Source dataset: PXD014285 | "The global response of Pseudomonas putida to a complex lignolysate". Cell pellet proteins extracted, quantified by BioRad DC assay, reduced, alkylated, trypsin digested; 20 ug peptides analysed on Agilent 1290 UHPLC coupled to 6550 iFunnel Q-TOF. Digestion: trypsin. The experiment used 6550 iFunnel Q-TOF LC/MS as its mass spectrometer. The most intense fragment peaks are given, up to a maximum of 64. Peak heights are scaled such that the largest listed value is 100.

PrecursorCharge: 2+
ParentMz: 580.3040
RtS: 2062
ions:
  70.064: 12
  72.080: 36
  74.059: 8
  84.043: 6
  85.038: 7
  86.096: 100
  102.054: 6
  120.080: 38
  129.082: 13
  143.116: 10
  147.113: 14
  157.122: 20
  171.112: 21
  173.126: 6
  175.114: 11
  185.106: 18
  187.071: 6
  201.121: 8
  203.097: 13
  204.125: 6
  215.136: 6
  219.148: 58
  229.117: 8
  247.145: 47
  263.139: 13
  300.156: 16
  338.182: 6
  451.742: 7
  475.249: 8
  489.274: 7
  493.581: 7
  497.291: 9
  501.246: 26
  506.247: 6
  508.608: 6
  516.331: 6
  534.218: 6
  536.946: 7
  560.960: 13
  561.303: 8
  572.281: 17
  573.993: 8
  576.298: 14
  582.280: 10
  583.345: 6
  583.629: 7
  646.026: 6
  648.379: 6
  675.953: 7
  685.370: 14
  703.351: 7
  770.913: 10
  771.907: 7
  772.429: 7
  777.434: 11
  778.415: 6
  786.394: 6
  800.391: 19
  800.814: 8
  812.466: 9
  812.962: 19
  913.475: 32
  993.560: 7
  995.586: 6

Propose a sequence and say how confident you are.
* FVLDLAYYR	0.99

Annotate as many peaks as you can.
[(86.096, "Imm-L/I"), (219.148, "a2"), (247.145, "b2"), (120.080, "Imm-F"), (72.080, "Imm-V"), (913.475, "y7"), (501.246, "y3"), (800.391, "y6"), (572.281, "y4"), (300.156, "internal DLA"), (685.370, "y5"), (475.249, "b4"), (229.117, "internal LD"), (201.121, "internal LD-CO"), (338.182, "y2")]